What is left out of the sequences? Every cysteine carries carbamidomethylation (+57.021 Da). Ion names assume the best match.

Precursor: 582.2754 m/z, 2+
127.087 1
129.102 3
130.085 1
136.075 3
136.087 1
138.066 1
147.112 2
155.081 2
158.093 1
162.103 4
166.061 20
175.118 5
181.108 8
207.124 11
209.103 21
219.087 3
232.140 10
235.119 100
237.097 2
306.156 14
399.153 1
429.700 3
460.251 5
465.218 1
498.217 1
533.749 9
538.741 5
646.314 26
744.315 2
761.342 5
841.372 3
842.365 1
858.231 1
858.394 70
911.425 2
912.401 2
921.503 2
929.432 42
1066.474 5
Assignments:
  175.118 y1
  232.140 y2
  460.251 y4
  646.314 y6
  761.342 y7
  858.394 y8
  429.700 y8 2+
  929.432 y9
  465.218 y9 2+
  533.749 y10 2+
  235.119 b2
  306.156 b3
  158.093 y1-NH3
  744.315 y7-NH3
  841.372 y8-NH3
  911.425 y9-H2O
  912.401 y9-NH3
  207.124 a2
  181.108 internal HA-CO
  209.103 internal HA
  399.153 internal PDGE
  498.217 internal PDGEV
First choice: PHAPDGEVEGR (prob. 0.99)
Modified residues: none
Molecular formula: C48H74N16O18
Theoretical neutral mass: 1162.5367 Da
Mass error: -0.4 ppm
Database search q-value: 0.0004
Protein's organism: Cupriavidus metallidurans
Neutral mass: 1162.536 Da
Specificity: one end was not made by the enzyme

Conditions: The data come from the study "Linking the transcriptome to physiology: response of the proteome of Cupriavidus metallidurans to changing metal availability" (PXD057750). The sample was sourced from Cupriavidus metallidurans CH34. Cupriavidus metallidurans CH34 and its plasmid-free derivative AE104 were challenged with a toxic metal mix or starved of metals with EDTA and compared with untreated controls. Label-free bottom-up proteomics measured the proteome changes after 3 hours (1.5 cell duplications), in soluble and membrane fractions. Proteins were cut into peptides with trypsin. The fragmentation method was HCD, and the measurements were made on Orbitrap Exploris 480.